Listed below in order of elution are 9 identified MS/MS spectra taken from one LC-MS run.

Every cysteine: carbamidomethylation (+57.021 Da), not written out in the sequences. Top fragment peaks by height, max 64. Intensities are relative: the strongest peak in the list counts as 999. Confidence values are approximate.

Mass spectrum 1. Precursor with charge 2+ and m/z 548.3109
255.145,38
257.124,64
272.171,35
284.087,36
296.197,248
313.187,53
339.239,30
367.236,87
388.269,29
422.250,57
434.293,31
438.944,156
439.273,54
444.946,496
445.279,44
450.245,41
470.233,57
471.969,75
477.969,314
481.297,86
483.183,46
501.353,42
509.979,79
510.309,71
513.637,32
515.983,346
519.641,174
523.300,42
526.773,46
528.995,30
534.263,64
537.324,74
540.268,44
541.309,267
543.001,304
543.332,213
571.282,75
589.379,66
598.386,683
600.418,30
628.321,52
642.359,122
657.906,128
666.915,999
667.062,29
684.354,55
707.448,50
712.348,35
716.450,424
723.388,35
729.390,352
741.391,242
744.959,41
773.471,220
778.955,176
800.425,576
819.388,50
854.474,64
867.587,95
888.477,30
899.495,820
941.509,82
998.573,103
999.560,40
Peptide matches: {"PVVASTPATPR": "probable, 90%"}
Mods: none | Theoretical neutral mass: 1094.6084 Da
Ion assignments: 255.145 -> y_2-NH3, 272.171 -> y_2, 296.197 -> b_3, 339.239 -> a_4, 367.236 -> b_4, 450.245 -> y_9++, 523.300 -> y_5-H2O, 541.309 -> y_5, 642.359 -> y_6, 729.390 -> y_7, 800.425 -> y_8, 899.495 -> y_9, 998.573 -> y_10

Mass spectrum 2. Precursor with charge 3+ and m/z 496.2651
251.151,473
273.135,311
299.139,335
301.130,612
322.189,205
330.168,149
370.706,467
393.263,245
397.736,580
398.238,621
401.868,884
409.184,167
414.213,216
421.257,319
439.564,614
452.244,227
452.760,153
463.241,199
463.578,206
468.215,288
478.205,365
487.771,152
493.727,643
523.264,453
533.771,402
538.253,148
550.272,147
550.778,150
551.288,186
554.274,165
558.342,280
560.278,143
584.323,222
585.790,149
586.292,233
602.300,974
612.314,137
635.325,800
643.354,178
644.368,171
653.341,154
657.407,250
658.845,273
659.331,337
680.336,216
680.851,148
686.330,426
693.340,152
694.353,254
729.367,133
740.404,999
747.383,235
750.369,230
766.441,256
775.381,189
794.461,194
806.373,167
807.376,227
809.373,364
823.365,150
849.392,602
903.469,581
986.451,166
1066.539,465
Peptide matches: {"VAIHYYPPRGDAK": "confident, 99%"}
Mods: none | Theoretical neutral mass: 1485.7728 Da | Source protein: Myo-inositol-1-phosphate synthase (MXAN_0452, Q1DF51) | Residues: 321-333
Ion assignments: 322.189 -> internal AIH, 370.706 -> y_7++, 393.263 -> a_4, 401.868 -> y_10+++, 414.213 -> internal IHY, 421.257 -> b_4, 439.564 -> y_11+++, 452.244 -> y_8++, 463.241 -> y_12+++, 463.578 -> y_12+++ 13C, 523.264 -> internal PPRGD, 533.771 -> y_9++, 584.323 -> b_5, 602.300 -> y_10++, 635.325 -> b_11++, 643.354 -> y_6, 658.845 -> y_11++, 694.353 -> y_12++, 729.367 -> b_6-H2O, 740.404 -> y_7, 747.383 -> b_6, 903.469 -> y_8, 1066.539 -> y_9

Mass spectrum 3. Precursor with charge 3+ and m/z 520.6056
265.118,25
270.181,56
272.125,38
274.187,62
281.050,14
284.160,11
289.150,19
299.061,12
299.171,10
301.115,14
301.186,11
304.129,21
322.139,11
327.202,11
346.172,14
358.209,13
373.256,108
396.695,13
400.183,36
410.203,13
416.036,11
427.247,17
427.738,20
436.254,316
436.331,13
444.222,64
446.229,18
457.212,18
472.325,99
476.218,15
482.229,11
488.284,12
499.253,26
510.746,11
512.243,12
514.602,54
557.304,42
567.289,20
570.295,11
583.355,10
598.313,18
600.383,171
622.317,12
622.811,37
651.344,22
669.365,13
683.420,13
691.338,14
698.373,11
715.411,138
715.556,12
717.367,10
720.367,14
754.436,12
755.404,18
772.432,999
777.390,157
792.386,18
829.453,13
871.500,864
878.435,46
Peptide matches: {"QGLQLEVTSKDEGR": "probable, 90%"}
Mods: none | Theoretical neutral mass: 1558.7951 Da | Source protein: Alpha-2-macroglobulin (MXAN_2417, Q1D9N6) | Residues: 1728-1741
Ion assignments: 299.171 -> b_3, 346.172 -> y_6++, 396.695 -> y_7++, 410.203 -> b_4-NH3, 446.229 -> y_8++, 510.746 -> y_9++, 514.602 -> prec-H2O+++, 567.289 -> y_10++, 622.317 -> y_11-H2O++, 622.811 -> y_11-NH3++, 651.344 -> b_6-H2O, 669.365 -> b_6, 691.338 -> y_6, 792.386 -> y_7
Looks chimeric with: YTGYLPDGR, charge 2, m/z 521.25; its peaks: 265.118 -> b_2, 322.139 -> b_3, 444.222 -> y_4, 557.304 -> y_5, 720.367 -> y_6, 777.390 -> y_7, 878.435 -> y_8

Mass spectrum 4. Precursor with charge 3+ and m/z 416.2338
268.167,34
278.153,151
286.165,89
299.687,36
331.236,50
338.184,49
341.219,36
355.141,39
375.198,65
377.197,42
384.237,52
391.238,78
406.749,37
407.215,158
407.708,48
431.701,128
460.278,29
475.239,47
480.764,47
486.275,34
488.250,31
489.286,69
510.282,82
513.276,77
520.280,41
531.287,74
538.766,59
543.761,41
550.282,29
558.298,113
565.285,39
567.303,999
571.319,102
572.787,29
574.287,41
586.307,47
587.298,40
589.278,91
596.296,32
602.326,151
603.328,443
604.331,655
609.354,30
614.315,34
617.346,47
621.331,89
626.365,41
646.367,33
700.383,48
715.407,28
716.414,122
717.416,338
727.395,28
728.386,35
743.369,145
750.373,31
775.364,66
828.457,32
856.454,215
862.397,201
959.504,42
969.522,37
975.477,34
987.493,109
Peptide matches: {"INRLETELMK": "confident, 99%"}
Mods: none | Theoretical neutral mass: 1245.6751 Da | Source protein: Peptidase, M16 (Pitrilysin) family (MXAN_1623, Q1DBU8) | Residues: 432-441
Ion assignments: 278.153 -> y_2, 384.237 -> b_3, 391.238 -> y_3, 510.282 -> y_8++, 513.276 -> internal NRLE, 520.280 -> y_4, 558.298 -> y_9-H2O++, 567.303 -> y_9++, 621.331 -> y_5, 626.365 -> b_5, 750.373 -> y_6, 828.457 -> a_7, 856.454 -> b_7
Looks chimeric with: VATLSWNHYR, charge 3, m/z 416.22; its peaks: 338.184 -> y_2, 475.239 -> y_3, 775.364 -> y_5, 862.397 -> y_6, 975.477 -> y_7

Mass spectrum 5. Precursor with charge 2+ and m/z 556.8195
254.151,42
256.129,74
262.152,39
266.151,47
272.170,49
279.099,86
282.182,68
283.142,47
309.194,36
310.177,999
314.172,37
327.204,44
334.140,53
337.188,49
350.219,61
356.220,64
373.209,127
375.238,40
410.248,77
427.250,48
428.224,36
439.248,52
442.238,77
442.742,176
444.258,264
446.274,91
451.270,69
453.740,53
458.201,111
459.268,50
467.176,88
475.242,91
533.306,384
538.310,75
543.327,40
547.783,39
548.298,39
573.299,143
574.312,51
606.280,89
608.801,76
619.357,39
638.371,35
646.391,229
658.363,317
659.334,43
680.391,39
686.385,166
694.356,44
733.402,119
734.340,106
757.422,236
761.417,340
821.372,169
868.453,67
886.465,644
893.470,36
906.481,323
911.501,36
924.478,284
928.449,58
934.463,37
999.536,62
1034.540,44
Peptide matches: {"IIEALEPATR": "confident, 99%"}
Mods: none | Theoretical neutral mass: 1111.6237 Da
Ion assignments: 314.172 -> internal IEA, 356.220 -> b_3, 427.250 -> b_4, 444.258 -> y_4, 573.299 -> y_5, 686.385 -> y_6, 757.422 -> y_7, 868.453 -> y_8-H2O, 886.465 -> y_8
Looks chimeric with: APSVPALQPEHSAIPR, charge 3, m/z 557.30; its peaks: 256.129 -> b_3, 272.170 -> y_2, 543.327 -> y_5, 906.481 -> y_8, 1034.540 -> y_9

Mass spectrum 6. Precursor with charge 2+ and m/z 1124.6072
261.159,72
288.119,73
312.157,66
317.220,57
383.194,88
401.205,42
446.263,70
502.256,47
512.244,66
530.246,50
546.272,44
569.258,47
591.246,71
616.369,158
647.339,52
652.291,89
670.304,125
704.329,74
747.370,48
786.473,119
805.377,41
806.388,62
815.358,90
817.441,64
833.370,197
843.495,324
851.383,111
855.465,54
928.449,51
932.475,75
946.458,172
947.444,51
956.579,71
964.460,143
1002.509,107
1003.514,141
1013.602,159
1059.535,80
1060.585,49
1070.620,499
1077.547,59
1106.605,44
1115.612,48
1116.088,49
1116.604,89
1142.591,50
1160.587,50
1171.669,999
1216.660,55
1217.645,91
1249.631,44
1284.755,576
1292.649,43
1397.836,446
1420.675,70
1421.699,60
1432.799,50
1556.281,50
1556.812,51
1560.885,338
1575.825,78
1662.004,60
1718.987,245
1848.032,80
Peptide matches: {"ELSAEGTYLITGGLGGLGLEVAK": "confident, 99%"}
Mods: none | Theoretical neutral mass: 2247.1998 Da | Source protein: Polyketide synthase (MXAN_4527, Q1D3S8) | Residues: 1459-1481
Ion assignments: 288.119 -> internal SAE, 312.157 -> b_3-H2O, 317.220 -> y_3, 383.194 -> b_4-H2O, 401.205 -> b_4, 446.263 -> y_4, 530.246 -> b_5, 569.258 -> b_6-H2O, 616.369 -> y_6, 670.304 -> b_7-H2O, 786.473 -> y_8, 833.370 -> b_8-H2O, 843.495 -> y_9, 851.383 -> b_8, 946.458 -> b_9-H2O, 956.579 -> y_10, 964.460 -> b_9, 1013.602 -> y_11, 1059.535 -> b_10-H2O, 1070.620 -> y_12, 1077.547 -> b_10, 1115.612 -> prec-H2O++, 1116.088 -> prec-NH3++, 1160.587 -> b_11-H2O, 1171.669 -> y_13, 1284.755 -> y_14, 1292.649 -> b_13, 1397.836 -> y_15, 1560.885 -> y_16, 1718.987 -> y_18, 1848.032 -> y_19

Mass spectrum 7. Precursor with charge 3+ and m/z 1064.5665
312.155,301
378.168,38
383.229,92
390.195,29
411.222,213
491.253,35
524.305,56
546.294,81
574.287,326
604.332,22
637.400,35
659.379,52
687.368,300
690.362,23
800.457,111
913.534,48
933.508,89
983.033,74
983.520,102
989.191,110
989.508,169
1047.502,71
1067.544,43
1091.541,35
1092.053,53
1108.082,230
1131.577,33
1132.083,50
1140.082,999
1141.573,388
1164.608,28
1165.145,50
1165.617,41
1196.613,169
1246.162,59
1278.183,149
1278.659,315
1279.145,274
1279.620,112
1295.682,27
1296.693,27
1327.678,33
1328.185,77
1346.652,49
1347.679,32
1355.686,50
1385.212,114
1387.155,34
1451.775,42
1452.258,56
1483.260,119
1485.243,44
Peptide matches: {"IIPVDVYIPGCPPRPEQVLDGLM(+15.99)LLQDK": "probable, 90%"}
Mods: oxidation on M23 | Theoretical neutral mass: 3190.6770 Da | Source protein: NADH-quinone oxidoreductase subunit B (nuoB, Q1D8S3) | Residues: 131-158
Ion assignments: 312.155 -> internal PVD, 378.168 -> internal DVY, 390.195 -> y_3, 411.222 -> internal PVDV, 491.253 -> internal DVYI, 574.287 -> internal PVDVY, 637.400 -> b_6, 687.368 -> internal PVDVYI, 800.457 -> b_7, 913.534 -> b_8, 933.508 -> y_8, 983.033 -> y_17++, 1091.541 -> y_19++, 1108.082 -> y_20-CH4SO++, 1131.577 -> y_20-NH3++, 1132.083 -> y_20-NH3++ 13C, 1140.082 -> y_20++, 1196.613 -> y_21++, 1295.682 -> y_23-CH4SO++, 1327.678 -> y_23++, 1328.185 -> y_23++ 13C, 1385.212 -> y_24++, 1483.260 -> y_26++

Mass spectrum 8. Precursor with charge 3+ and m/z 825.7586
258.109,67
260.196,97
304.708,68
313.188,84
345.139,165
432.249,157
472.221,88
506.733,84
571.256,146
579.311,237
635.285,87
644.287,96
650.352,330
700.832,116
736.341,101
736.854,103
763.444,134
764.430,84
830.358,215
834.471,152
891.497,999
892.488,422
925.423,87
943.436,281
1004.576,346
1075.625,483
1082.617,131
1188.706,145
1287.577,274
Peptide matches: {"IQTDDADALSEQIALGAIAFGDLK": "confident, 99%"}
Mods: none | Theoretical neutral mass: 2474.2540 Da | Source protein: Arginine--tRNA ligase (argS, Q1D785) | Residues: 404-427
Ion assignments: 258.109 -> internal EQ, 260.196 -> y_2, 313.188 -> internal QIA, 345.139 -> internal QTD, 432.249 -> y_4, 579.311 -> y_5, 644.287 -> b_6, 650.352 -> y_6, 763.444 -> y_7, 830.358 -> b_8, 834.471 -> y_8, 891.497 -> y_9, 925.423 -> b_9-H2O, 943.436 -> b_9, 1004.576 -> y_10, 1075.625 -> y_11, 1188.706 -> y_12, 1287.577 -> b_12

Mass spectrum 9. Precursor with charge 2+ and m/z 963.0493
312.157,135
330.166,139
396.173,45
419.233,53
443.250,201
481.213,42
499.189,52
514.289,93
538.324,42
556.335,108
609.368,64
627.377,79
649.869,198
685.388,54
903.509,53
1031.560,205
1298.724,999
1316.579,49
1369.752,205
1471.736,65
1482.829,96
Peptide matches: {"DTLLLAPGIGAGALALATMR": "probable, 90%"}
Mods: none | Theoretical neutral mass: 1924.0816 Da | Source protein: Membrane protein (MXAN_4134, Q1D4W4) | Residues: 430-449
Ion assignments: 312.157 -> b_3-H2O, 330.166 -> b_3, 443.250 -> b_4, 538.324 -> b_5-H2O, 556.335 -> b_5, 609.368 -> b_6-H2O, 627.377 -> b_6, 649.869 -> y_14++, 685.388 -> y_15++, 903.509 -> y_9, 1031.560 -> y_11, 1298.724 -> y_14, 1369.752 -> y_15, 1482.829 -> y_16

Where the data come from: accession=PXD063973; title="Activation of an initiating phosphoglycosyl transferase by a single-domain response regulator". organism=Myxococcus xanthus DK 1622. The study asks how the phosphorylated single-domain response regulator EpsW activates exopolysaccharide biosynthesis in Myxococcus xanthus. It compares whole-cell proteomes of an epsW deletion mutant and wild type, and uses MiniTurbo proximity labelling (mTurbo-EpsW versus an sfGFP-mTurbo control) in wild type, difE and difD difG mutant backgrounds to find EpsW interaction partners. Sample conditions: strain: DK1622 background; material: cells. The protein sample was treated with trypsin for digestion. Tandem mass spectra were obtained on Orbitrap Exploris 480 by means of HCD fragmentation.